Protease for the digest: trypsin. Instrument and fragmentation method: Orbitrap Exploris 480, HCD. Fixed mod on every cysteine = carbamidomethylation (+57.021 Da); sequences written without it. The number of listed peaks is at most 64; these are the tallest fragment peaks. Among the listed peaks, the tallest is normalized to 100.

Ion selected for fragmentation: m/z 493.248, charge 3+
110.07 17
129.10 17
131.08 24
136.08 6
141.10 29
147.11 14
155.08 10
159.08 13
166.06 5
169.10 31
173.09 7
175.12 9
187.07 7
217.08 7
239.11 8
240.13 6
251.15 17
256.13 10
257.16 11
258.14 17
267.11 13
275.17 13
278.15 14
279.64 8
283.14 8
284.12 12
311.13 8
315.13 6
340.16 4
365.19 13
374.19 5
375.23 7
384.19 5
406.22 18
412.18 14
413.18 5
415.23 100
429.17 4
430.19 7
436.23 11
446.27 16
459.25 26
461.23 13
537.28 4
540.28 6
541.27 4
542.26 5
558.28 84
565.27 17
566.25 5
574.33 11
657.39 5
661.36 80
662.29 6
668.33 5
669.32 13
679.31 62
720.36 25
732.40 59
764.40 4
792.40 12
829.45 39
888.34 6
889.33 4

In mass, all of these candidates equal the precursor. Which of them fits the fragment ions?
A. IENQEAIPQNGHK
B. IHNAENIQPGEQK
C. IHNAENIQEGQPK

IHNAENIQPGEQK, labeled B. The counts of b and y ions that match are 1 for A, 13 for B and 11 for C.

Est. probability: 0.99
Fragment annotation:
ion	m/z
y1 +K	147.11
y2 +Q	275.17
y4 +GE	461.23
y5 +P	558.28
y5(2+)	279.64
b2 +IH	251.15
b3 +N	365.19
b4 +A	436.23
b5 +E	565.27
b5(2+)	283.14
b6 +N	679.31
b6(2+)	340.16
b7 +I	792.40
y1-H2O	129.10
y2-H2O	257.16
y2-NH3	258.14
y5-H2O	540.28
y6-H2O	668.33
y6-NH3	669.32
b6-NH3	662.29
a5	537.28
a7	764.40
int(PGE)	284.12
int(NAE)	315.13
int(QPGE)	412.18
int(NAEN)	429.17
Imm-H	110.07